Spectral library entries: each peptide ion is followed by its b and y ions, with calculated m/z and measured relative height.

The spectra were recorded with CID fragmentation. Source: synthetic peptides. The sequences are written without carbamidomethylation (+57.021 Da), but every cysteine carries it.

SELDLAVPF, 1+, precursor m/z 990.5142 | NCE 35
330.166	1	b3
362.207	1	y3
433.245	1	y4
445.193	2	b4
546.329	1	y5
558.277	1	b5
629.314	11	b6
661.356	1	y6
728.383	100	b7
825.435	2	b8

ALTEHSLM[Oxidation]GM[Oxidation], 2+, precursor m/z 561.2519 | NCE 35
166.053	12	y1
185.128	3	b2
223.075	31	y2
286.176	2	b3
320.158	1	b6++
354.146	1	y6++
370.110	20	y3
415.219	2	b4
418.667	1	y7++
450.218	2	b8++
469.191	27	y8++
478.729	13	b9++
483.194	5	y4
552.278	100	b5
570.226	4	y5
639.310	3	b6
707.285	5	y6
752.394	19	b7
836.328	4	y7
899.429	61	b8
937.375	21	y8
956.451	28	b9
1050.459	1	y9

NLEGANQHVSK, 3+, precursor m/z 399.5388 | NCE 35
147.113	1	y1
167.110	1	y3++
228.134	13	b2
234.145	1	y2
299.669	1	y5++
333.213	1	y3
356.690	1	y6++
357.177	3	b3
392.209	1	y7++
414.198	1	b4
420.720	27	y8++
432.702	1	b8++
470.272	1	y4
482.236	1	b9++
485.235	100	b5
485.241	100	y9++
525.752	1	b10++
541.783	6	y10++
598.331	1	y5
599.278	1	b6
712.374	1	y6
727.337	1	b7
783.411	1	y7
840.432	1	y8
864.396	1	b8

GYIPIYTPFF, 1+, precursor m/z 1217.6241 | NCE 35
410.207	16	y3
431.229	2	b4
511.255	19	y4
544.313	3	b5
674.318	11	y5
707.376	14	b6
787.403	1	y6
808.424	93	b7
884.455	100	y7
905.477	4	b8
997.539	11	y8
1052.545	25	b9
1160.603	1	y9

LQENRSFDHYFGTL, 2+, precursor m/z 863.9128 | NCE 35
242.150	1	b2
290.171	1	y3
371.193	1	b3
437.239	3	y4
438.222	1	b7++
485.235	1	b4
495.736	1	b8++
500.232	1	y8++
564.265	29	b9++
600.303	8	y5
641.337	6	b5
645.797	59	b10++
678.820	8	y11++
719.331	100	b11++
728.369	4	b6
737.362	26	y6
743.341	8	y12++
747.842	68	b12++
798.365	57	b13++
807.371	18	y13++
852.389	3	y7
875.437	10	b7
990.464	59	b8
999.457	2	y8
1086.489	3	y9
1127.523	48	b9
1242.590	1	y10
1290.586	34	b10
1356.633	4	y11
1437.655	1	b11
1485.676	3	y12
1494.676	1	b12
1613.734	1	y13

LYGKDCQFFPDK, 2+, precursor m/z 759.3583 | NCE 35
262.140	8	y2
277.155	4	b2
334.176	2	b3
359.193	61	y3
369.168	4	b6++
391.198	2	y6++
433.197	1	b7++
462.271	6	b4
471.213	3	y7++
506.261	30	y4
577.298	26	b5
580.266	5	b9++
592.774	9	y9++
621.285	100	y10++
653.329	14	y5
686.306	12	b11++
702.816	61	y11++
737.329	40	b6
781.388	5	y6
865.387	11	b7
941.419	27	y7
1012.456	24	b8
1056.446	54	y8
1159.524	82	b9
1184.541	6	y9
1241.562	35	y10
1256.577	4	b10
1371.604	20	b11

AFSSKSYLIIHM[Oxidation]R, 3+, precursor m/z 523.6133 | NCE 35
175.119	11	y1
219.113	11	b2
230.110	5	y3++
261.140	5	b5++
286.652	16	y4++
306.145	3	b3
322.154	19	y2
343.194	11	y5++
386.187	4	b7++
393.177	6	b4
399.736	6	y6++
442.729	8	b8++
459.213	65	y3
481.268	18	y7++
499.271	31	b9++
524.784	1	y8++
555.813	6	b10++
572.297	51	y4
588.832	13	y9++
608.304	2	b6
624.343	15	b11++
632.348	28	y10++
675.864	100	y11++
685.381	30	y5
697.860	16	b12++
749.398	7	y12++
771.367	11	b7
798.465	3	y6
884.451	35	b8
961.529	1	y7
997.535	23	b9
1048.561	1	y8
1110.619	4	b10

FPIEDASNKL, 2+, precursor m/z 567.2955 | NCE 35
245.128	12	b2
260.197	4	y2
324.172	1	y6++
358.213	8	b3
374.240	3	y3
388.693	1	y7++
445.235	6	y8++
461.272	6	y4
487.255	11	b4
493.761	100	y9++
501.748	7	b9++
532.309	20	y5
602.282	17	b5
647.336	18	y6
673.319	11	b6
760.351	9	b7
776.378	32	y7
874.394	10	b8
889.463	33	y8
986.515	8	y9
1002.489	7	b9

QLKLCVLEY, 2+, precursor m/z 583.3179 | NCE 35
182.081	11	y1
242.150	4	b2
242.168	4	b4++
311.124	14	y2
370.245	3	b3
371.718	1	b6++
424.208	17	y3
428.260	6	b7++
492.781	100	b8++
523.276	4	y4
643.360	4	b5
683.307	5	y5
742.428	18	b6
796.391	5	y6
855.512	34	b7
924.486	11	y7
984.555	17	b8
1037.570	1	y8

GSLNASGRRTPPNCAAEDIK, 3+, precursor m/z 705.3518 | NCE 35
258.145	1	b3
260.197	6	y2
288.155	1	y5++
372.188	1	b4
372.193	1	b8++
375.224	1	y3
403.689	1	y7++
443.225	1	b5
450.244	1	b9++
500.768	1	b10++
504.266	1	y4
530.257	1	b6
549.294	1	b11++
557.763	1	y10++
575.304	1	y5
587.278	1	b7
608.287	1	y11++
646.341	1	y6
686.338	1	y12++
743.379	1	b8
764.388	1	y13++
770.376	1	b15++
792.899	1	y14++
805.894	1	b16++
806.371	1	y7
836.415	1	y15++
870.416	4	b17++
899.481	1	b9
927.929	100	b18++
928.955	26	y17++
984.471	11	b19++
985.497	3	y18++
1000.528	1	b10
1017.467	1	y9
1097.581	1	b11
1114.520	1	y10
1215.567	1	y11
1308.677	1	b13

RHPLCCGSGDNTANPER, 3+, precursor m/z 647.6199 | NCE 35
196.114	1	b3++
201.111	1	y3++
258.132	1	y4++
293.651	1	y5++
294.167	31	b2
304.162	1	y2
332.671	11	b5++
344.175	1	y6++
391.220	2	b3
401.196	82	y7++
401.214	82	y3
412.686	6	b6++
441.197	13	b7++
458.710	2	y8++
484.713	23	b8++
487.220	2	y9++
504.304	41	b4
513.224	10	b9++
515.257	46	y4
530.736	1	y10++
559.247	2	y11++
570.737	61	b10++
586.294	56	y5
627.759	44	b11++
639.262	31	y12++
664.335	12	b5
678.283	51	b12++
687.342	26	y6
713.801	41	b13++
719.278	22	y13++
770.823	100	b14++
775.820	3	y14++
801.385	28	y7
819.349	2	b15++
824.346	65	y15++
824.365	65	b6
881.387	6	b7
883.870	10	b16++
892.876	1	y16++
916.412	10	y8
968.419	7	b8
973.433	16	y9
1025.440	4	b9
1060.465	5	y10
1117.487	7	y11
1140.467	6	b10
1254.510	1	b11
1277.517	4	y12
1355.558	1	b12
1426.595	1	b13
1437.548	1	y13
1550.632	1	y14

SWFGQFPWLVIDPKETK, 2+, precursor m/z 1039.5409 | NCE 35
377.203	1	y3
421.187	1	b3
465.269	1	y8++
478.208	3	b4
505.298	4	y4
602.351	91	y5
606.267	3	b5
663.377	5	y11++
717.378	19	y6
753.336	13	b6
829.451	10	y14++
830.462	21	y7
850.388	6	b7
851.443	8	b14++
902.985	18	y15++
915.964	3	b15++
929.530	29	y8
966.488	10	b16++
1042.614	1	y9
1149.552	17	b9
1228.694	5	y10
1248.620	17	b10
1325.746	100	y11
1361.704	13	b11
1472.815	24	y12
1476.731	51	b12
1600.873	2	y13
1657.895	5	y14
1701.879	2	b14
1804.963	2	y15
1830.921	5	b15
1931.969	2	b16

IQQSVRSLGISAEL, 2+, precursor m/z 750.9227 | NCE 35
242.150	2	b2
261.145	4	y2
332.182	2	y3
370.208	1	b3
400.225	1	b7++
419.214	21	y4
457.241	1	b4
473.272	1	y9++
485.277	1	b9++
532.298	4	y5
541.819	4	b10++
556.309	3	b5
566.322	1	y11++
585.336	4	b11++
589.319	10	y6
620.854	7	b12++
630.351	3	y12++
685.375	44	b13++
694.381	2	y13++
702.403	3	y7
712.410	7	b6
789.435	3	y8
799.442	5	b7
912.526	31	b8
945.536	10	y9
969.548	11	b9
1044.605	2	y10
1082.632	100	b10
1131.637	5	y11
1169.664	8	b11
1240.701	10	b12
1259.695	8	y12
1369.743	1	b13
1387.754	1	y13